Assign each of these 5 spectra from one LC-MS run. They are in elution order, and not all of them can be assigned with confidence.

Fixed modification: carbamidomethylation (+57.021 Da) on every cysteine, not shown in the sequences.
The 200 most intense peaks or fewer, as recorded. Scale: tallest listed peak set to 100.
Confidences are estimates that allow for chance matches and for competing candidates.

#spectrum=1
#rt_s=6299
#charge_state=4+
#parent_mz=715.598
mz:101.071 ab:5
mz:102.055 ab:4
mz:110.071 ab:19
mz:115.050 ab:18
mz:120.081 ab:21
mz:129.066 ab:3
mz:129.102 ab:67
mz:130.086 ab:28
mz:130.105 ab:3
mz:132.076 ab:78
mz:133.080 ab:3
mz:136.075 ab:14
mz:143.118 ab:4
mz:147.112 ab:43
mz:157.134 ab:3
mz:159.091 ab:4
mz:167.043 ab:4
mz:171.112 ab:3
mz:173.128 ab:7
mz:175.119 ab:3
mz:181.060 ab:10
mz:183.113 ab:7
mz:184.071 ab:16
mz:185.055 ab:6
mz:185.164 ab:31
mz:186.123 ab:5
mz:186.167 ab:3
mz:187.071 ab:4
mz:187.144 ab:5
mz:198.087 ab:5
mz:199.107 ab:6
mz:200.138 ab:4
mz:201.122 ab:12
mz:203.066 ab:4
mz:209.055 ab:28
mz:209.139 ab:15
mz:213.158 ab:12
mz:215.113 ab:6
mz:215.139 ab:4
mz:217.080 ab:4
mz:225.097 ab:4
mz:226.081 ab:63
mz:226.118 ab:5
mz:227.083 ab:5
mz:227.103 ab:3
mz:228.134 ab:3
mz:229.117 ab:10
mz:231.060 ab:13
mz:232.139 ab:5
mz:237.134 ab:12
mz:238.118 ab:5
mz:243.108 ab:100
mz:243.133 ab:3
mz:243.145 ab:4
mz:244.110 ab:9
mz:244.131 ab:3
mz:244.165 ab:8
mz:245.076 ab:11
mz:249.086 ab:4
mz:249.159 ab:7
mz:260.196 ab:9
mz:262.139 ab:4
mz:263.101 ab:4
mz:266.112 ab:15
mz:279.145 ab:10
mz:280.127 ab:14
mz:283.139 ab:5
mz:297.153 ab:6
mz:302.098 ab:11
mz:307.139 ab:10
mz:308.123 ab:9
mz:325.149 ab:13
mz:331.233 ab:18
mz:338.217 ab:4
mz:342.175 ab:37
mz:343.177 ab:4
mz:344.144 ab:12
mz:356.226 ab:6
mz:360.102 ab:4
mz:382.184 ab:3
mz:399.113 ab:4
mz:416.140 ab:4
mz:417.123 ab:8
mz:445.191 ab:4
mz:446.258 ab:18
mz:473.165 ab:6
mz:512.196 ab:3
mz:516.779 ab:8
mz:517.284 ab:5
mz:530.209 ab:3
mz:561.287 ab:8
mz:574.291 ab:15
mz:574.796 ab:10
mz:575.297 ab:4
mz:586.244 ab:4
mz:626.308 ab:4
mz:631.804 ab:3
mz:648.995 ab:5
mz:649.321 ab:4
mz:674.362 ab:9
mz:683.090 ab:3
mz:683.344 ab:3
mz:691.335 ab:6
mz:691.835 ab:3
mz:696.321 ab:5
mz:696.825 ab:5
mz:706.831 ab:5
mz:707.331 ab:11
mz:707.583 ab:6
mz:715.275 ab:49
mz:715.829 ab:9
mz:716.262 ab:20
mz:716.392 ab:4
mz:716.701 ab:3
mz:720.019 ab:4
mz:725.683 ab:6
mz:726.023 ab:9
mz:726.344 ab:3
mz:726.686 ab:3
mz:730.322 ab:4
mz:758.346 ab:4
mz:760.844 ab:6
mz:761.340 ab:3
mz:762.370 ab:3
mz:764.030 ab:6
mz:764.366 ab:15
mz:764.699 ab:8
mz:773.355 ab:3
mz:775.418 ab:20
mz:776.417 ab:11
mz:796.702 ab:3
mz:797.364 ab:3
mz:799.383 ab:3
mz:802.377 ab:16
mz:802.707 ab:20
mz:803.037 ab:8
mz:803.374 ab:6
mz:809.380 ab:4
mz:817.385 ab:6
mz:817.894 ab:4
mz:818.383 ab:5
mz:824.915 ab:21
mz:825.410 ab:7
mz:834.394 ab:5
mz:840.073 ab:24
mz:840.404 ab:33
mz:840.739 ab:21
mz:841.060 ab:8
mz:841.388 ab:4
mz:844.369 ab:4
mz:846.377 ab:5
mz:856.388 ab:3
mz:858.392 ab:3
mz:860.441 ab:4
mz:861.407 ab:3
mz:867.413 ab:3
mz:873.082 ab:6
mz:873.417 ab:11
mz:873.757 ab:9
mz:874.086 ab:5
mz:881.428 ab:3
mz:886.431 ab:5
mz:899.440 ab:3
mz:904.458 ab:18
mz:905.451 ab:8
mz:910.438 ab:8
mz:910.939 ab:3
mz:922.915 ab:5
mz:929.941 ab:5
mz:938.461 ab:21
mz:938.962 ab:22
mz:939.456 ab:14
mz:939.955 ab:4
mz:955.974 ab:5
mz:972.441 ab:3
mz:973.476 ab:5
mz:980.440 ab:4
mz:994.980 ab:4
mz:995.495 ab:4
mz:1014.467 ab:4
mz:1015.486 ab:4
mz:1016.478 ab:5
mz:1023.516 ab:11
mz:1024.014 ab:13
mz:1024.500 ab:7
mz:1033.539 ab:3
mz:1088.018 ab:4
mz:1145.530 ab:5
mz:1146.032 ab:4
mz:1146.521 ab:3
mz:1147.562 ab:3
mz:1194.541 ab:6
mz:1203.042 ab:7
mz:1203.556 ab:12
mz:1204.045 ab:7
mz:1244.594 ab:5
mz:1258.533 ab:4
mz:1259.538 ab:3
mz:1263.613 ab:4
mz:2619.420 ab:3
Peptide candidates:
#1 AGAGNAQVYPSSVSASDEKHSKEYNLK plus a sodium ion in place of a proton (+21.982 Da), site not determined (low, 40%)
Annotation: y1 = 147.112 | y2 = 260.196 | y10++ = 649.321 | y11++ = 706.831 | y18++ = 1014.467 | y20++ = 1145.530 | y20+++ = 764.030 | b2 = 129.066 | b11 = 1016.478 | b19++ = 910.438 | y1-H2O = 129.102 | y1-NH3 = 130.086 | y3-H2O = 356.226 | y6-NH3 = 799.383 | y7-NH3 = 886.431 | a2 = 101.071 | imm E = 102.055 | imm H = 110.071 | imm Y = 136.075 | y1-H2O isotope = 130.105 | b19++ isotope = 910.939 | y20++ isotope = 1146.032

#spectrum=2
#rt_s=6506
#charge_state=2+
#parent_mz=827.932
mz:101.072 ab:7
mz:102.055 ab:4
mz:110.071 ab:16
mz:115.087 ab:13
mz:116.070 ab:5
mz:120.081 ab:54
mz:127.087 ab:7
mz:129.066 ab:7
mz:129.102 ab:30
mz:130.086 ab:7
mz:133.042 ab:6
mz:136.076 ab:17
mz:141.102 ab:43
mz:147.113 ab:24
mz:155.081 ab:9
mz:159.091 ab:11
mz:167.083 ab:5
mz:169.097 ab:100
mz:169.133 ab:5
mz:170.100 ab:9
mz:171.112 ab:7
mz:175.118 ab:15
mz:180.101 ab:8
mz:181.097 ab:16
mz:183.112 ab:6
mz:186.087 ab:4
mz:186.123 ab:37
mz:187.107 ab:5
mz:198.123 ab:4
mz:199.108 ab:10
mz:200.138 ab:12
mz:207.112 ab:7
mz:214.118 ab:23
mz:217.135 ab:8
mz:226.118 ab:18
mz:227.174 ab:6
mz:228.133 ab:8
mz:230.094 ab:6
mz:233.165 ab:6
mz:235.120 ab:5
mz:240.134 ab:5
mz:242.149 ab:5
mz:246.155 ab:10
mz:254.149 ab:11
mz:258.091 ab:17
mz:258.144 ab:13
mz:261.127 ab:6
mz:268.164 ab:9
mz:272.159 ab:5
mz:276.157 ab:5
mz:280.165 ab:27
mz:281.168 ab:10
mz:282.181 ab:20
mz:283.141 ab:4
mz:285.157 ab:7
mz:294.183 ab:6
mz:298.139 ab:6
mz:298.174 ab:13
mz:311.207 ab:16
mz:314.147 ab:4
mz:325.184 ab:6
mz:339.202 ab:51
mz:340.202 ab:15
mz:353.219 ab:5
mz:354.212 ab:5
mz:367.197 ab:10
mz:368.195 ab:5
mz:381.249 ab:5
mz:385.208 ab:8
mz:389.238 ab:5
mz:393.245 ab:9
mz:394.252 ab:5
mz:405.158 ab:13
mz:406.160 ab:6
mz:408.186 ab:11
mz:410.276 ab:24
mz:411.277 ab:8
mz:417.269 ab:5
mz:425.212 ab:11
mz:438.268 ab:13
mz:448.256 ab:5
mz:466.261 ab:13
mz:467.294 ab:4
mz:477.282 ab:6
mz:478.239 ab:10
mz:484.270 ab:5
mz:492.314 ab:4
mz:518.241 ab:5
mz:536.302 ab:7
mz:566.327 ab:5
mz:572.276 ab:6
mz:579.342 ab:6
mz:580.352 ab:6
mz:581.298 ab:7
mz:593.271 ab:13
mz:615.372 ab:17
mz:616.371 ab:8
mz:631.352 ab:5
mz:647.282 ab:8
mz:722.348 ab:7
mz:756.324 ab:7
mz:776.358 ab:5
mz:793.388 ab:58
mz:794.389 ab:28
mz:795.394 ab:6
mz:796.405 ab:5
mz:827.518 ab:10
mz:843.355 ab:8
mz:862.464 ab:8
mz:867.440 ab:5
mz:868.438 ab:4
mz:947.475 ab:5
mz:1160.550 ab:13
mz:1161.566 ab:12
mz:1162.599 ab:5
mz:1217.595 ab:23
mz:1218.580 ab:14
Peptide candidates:
#1 PALGVGPGNVPCFIEK (very high, 99%)
Modifications: only the fixed ones
Annotation: y1 = 147.113 | y2 = 276.157 | y3 = 389.238 | y4 = 536.302 | y6 = 793.388 | y10 = 1160.550 | y11 = 1217.595 | b2 = 169.097 | b3 = 282.181 | b4 = 339.202 | b5 = 438.268 | b10 = 862.464 | y1-H2O = 129.102 | y1-NH3 = 130.086 | y2-H2O = 258.144 | y6-NH3 = 776.358 | y10-NH3++ = 572.276 | b6-H2O = 477.282 | b8-H2O = 631.352 | a2 = 141.102 | a4 = 311.207 | a5 = 410.276 | int(GVG) = 214.118 | int(ALG) = 242.149 | int(VGP) = 254.149 | int(PCF) = 405.158 | int(PCFI) = 518.241 | int(PCFIE) = 647.282 | imm E = 102.055 | imm F = 120.081 | imm C(cam) = 133.042 | b2 isotope = 170.100 | b4 isotope = 340.202 | int(PCF) isotope = 406.160 | a5 isotope = 411.277 | y6 isotope = 794.389 | y6 2nd isotope = 795.394

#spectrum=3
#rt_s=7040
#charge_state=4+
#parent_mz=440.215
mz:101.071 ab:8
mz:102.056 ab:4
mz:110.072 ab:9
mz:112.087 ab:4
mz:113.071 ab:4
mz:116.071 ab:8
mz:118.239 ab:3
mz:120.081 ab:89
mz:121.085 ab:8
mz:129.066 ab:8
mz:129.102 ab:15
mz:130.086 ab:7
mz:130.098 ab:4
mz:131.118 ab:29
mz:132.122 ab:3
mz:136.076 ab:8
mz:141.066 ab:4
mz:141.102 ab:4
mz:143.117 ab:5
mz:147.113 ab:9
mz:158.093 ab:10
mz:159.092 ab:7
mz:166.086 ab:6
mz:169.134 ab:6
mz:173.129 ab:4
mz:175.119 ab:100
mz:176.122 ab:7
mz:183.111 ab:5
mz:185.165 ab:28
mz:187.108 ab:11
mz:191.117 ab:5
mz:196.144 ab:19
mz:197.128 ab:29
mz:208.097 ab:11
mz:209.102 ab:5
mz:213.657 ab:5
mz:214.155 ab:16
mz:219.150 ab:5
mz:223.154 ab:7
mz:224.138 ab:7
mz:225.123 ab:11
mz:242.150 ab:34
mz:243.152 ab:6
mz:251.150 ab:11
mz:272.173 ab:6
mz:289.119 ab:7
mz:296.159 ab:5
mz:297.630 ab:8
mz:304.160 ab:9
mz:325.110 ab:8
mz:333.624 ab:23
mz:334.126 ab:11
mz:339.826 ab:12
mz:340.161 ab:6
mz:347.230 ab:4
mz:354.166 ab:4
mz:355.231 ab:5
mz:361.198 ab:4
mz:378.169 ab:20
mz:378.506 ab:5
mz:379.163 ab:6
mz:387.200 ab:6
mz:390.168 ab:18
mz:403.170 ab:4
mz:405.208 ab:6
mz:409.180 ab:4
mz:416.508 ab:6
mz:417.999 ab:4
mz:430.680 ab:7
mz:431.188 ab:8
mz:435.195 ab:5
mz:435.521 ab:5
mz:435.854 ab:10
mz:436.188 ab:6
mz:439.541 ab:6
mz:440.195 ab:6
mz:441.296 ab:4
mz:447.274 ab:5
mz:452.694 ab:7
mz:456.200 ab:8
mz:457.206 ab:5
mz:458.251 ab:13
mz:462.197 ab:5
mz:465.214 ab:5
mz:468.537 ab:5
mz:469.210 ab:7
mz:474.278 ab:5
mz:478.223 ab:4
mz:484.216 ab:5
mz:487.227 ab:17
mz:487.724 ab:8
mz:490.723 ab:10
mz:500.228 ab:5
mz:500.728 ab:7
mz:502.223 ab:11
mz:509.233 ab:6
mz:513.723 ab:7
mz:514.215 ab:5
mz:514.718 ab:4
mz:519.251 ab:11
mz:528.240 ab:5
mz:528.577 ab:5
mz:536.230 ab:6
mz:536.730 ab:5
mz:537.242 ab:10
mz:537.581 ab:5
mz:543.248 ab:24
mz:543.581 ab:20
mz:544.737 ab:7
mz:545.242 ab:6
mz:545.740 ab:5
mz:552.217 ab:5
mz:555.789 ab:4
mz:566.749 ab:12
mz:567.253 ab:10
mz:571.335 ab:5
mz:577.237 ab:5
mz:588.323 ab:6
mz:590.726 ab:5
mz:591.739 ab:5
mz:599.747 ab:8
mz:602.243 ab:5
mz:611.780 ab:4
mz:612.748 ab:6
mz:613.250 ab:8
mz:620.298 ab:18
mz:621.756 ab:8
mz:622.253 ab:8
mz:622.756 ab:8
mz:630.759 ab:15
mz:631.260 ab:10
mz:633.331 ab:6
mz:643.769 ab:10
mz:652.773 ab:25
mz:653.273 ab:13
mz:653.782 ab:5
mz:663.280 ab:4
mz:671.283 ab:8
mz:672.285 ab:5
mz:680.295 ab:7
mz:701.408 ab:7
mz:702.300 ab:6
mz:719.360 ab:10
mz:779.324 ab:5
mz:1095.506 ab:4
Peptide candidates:
#1 IQLVGDDLFVTNTER with a calcium ion in place of two protons (+37.947 Da); the site is not settled (high, 90%)
Annotation: y1 = 175.119 | y2 = 304.160 | y3 = 405.208 | y4 = 519.251 | y5 = 620.298 | y6 = 719.360 | y9++ = 566.749 | y11++ = 652.773 | y12++ = 702.300 | b2 = 242.150 | b3 = 355.231 | b7 = 779.324 | y1-NH3 = 158.093 | y3-H2O = 387.200 | y4-NH3 = 502.223 | y11-H2O++ = 643.769 | b2-H2O = 224.138 | b2-NH3 = 225.123 | a2 = 214.155 | imm Q = 101.071 | imm E = 102.056 | imm R-NH3 = 112.087 | imm F = 120.081 | imm F isotope = 121.085 | y1 isotope = 176.122 | b2 isotope = 243.152 | y9++ isotope = 567.253 | y11++ isotope = 653.273

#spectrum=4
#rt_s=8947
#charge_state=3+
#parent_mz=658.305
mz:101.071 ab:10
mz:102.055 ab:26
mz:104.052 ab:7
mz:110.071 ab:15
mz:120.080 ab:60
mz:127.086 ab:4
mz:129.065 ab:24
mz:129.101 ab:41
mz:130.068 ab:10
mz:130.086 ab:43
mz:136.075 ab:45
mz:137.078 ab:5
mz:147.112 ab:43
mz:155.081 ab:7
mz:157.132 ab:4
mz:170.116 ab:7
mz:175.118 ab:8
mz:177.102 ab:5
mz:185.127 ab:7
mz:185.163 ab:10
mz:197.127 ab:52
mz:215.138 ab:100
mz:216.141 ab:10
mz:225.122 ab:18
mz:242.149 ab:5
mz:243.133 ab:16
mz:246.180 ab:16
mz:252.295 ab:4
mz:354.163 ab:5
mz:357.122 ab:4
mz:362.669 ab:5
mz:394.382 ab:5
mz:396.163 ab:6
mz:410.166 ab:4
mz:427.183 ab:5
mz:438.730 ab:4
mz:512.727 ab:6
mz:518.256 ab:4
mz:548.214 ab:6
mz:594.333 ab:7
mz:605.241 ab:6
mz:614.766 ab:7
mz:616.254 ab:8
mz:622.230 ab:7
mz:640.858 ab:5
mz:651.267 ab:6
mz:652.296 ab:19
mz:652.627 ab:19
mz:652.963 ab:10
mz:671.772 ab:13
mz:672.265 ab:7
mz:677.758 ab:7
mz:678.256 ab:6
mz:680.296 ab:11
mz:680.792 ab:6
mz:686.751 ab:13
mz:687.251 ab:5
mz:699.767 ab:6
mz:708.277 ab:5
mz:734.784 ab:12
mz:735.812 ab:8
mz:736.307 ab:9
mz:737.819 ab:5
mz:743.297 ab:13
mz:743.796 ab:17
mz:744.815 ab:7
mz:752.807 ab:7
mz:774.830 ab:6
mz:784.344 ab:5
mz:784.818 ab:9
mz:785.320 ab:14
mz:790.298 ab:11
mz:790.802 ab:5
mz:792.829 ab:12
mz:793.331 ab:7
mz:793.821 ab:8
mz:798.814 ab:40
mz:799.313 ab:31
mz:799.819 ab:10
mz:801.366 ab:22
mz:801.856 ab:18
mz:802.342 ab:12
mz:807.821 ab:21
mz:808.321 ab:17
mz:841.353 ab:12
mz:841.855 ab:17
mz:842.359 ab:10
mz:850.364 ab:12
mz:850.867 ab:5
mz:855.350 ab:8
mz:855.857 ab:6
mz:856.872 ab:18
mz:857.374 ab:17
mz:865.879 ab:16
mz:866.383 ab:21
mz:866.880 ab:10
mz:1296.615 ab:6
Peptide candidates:
#1 EIELENAFENMGAQLVK + a calcium ion in place of two protons (+37.947 Da) (site open) (low, 40%)
Annotation: y1 = 147.112 | y2 = 246.180 | y12++ = 680.296 | y13++ = 744.815 | y14++ = 801.366 | y15++ = 865.879 | b2 = 243.133 | y1-H2O = 129.101 | y1-NH3 = 130.086 | y11-NH3++ = 614.766 | y13-H2O++ = 735.812 | y13-NH3++ = 736.307 | y15-H2O++ = 856.872 | b2-H2O = 225.122 | b3-H2O = 354.163 | a1 = 102.055 | a2 = 215.138 | precursor-H2O+++ = 652.296 | imm Q = 101.071 | imm M = 104.052 | imm F = 120.080 | a2 isotope = 216.141 | precursor-H2O+++ isotope = 652.627 | precursor-H2O+++ 2nd isotope = 652.963 | y12++ isotope = 680.792 | y15-H2O++ isotope = 857.374 | y15++ isotope = 866.383 | y15++ 2nd isotope = 866.880

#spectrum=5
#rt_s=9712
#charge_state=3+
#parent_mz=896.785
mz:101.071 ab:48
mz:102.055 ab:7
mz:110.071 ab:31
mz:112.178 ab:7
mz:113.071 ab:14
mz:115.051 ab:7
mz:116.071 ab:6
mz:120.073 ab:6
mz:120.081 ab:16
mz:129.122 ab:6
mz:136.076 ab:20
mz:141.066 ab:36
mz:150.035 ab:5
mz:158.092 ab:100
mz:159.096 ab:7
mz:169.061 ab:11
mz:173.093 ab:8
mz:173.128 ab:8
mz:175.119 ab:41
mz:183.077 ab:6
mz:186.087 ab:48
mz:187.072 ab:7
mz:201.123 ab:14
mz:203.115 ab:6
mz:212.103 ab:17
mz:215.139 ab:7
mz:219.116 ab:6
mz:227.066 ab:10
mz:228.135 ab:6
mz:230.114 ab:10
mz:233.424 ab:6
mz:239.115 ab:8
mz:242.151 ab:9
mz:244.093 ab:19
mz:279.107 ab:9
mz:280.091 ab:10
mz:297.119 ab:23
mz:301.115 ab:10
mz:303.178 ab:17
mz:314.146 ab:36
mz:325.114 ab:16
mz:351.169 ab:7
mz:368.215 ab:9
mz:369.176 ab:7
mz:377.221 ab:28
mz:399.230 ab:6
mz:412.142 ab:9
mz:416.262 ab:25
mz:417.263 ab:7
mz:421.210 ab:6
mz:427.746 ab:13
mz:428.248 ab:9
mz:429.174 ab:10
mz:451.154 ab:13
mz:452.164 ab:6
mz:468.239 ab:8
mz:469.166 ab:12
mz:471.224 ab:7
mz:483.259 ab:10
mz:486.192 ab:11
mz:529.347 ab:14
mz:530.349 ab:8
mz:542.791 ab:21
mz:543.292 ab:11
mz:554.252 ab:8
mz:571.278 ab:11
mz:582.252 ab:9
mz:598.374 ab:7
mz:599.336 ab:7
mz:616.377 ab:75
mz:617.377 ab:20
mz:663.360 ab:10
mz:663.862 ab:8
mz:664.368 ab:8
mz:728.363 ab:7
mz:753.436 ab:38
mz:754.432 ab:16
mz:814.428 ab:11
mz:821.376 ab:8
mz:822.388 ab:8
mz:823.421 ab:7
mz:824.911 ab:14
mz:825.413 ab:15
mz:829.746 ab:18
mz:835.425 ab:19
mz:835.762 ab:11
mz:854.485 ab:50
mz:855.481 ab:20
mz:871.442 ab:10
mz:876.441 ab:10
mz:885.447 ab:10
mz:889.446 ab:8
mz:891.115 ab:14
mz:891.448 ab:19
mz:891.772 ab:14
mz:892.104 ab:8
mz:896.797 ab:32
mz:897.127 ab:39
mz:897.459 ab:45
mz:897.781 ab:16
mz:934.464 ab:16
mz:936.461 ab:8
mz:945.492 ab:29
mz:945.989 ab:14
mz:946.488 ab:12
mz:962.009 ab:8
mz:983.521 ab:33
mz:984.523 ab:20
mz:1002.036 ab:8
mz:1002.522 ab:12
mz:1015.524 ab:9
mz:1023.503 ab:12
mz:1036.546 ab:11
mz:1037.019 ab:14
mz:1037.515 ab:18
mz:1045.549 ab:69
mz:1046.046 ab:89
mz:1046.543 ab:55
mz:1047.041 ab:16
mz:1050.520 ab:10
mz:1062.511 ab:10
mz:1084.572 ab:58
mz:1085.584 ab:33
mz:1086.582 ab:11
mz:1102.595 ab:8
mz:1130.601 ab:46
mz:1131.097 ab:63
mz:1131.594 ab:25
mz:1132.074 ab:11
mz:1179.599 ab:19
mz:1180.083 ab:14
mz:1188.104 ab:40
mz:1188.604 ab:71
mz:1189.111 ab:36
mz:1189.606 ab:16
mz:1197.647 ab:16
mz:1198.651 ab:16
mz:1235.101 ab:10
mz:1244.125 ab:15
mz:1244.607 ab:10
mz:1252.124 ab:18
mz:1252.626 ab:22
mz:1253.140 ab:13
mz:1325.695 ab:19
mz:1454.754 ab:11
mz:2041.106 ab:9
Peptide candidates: no confident match

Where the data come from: Proteolysis: trypsin. The spectra come from Q Exactive, and fragmentation was by HCD.